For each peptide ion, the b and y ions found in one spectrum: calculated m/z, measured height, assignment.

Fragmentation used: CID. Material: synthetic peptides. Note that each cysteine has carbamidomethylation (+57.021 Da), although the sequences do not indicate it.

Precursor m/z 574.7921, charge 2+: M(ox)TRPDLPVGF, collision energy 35
- 166.086	4 <y1+>
- 223.108	27 <y2+>
- 322.176	3 <y3+>
- 365.681	2 <b6++>
- 405.191	12 <b3+>
- 414.208	37 <b7++>
- 419.229	92 <y4+>
- 463.742	39 <b8++>
- 492.253	63 <b9++>
- 501.274	3 <y9++>
- 532.313	8 <y5+>
- 617.271	6 <b5+>
- 730.355	100 <b6+>
- 744.393	8 <y7+>
- 827.408	1 <b7+>
- 900.494	1 <y8+>
- 926.476	57 <b8+>
- 983.498	13 <b9+>

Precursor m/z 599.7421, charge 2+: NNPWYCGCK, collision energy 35
- 229.093	17 <b2+>
- 326.146	2 <b3+>
- 364.165	4 <y3+>
- 485.699	45 <y7++>
- 512.225	3 <b4+>
- 524.196	12 <y4+>
- 542.721	9 <y8++>
- 675.289	3 <b5+>
- 687.259	14 <y5+>
- 835.319	2 <b6+>
- 873.338	6 <y6+>
- 970.391	100 <y7+>
- 1052.371	2 <b8+>

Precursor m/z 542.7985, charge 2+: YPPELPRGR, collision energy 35
- 175.119	3 <y1+>
- 232.140	3 <y2+>
- 243.151	1 <y4++>
- 261.123	11 <b2+>
- 299.693	14 <y5++>
- 358.176	1 <b3+>
- 364.214	3 <y6++>
- 412.741	46 <y7++>
- 455.743	3 <b8++>
- 461.267	100 <y8++>
- 485.294	20 <y4+>
- 487.219	14 <b4+>
- 598.378	23 <y5+>
- 600.303	6 <b5+>
- 727.421	14 <y6+>
- 824.474	69 <y7+>
- 853.457	3 <b7+>
- 910.478	8 <b8+>
- 921.526	2 <y8+>

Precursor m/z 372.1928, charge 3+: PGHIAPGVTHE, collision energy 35
- 203.116	2 <b4++>
- 238.634	20 <b5++>
- 287.161	2 <b6++>
- 292.140	5 <b3+>
- 320.158	100 <y6++>
- 355.677	3 <y7++>
- 386.167	1 <y3+>
- 405.224	6 <b4+>
- 476.262	31 <b5+>
- 484.259	2 <b10++>
- 485.235	2 <y4+>
- 542.257	4 <y5+>
- 639.310	17 <y6+>

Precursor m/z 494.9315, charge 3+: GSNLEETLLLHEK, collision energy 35
- 145.061	1 <b2+>
- 259.104	2 <b3+>
- 276.155	1 <y2+>
- 320.195	2 <y5++>
- 372.188	4 <b4+>
- 376.737	1 <y6++>
- 413.214	2 <y3+>
- 427.261	3 <y7++>
- 526.298	4 <y4+>
- 556.303	36 <y9++>
- 612.845	30 <y10++>
- 639.382	4 <y5+>
- 669.867	100 <y11++>
- 713.383	2 <y12++>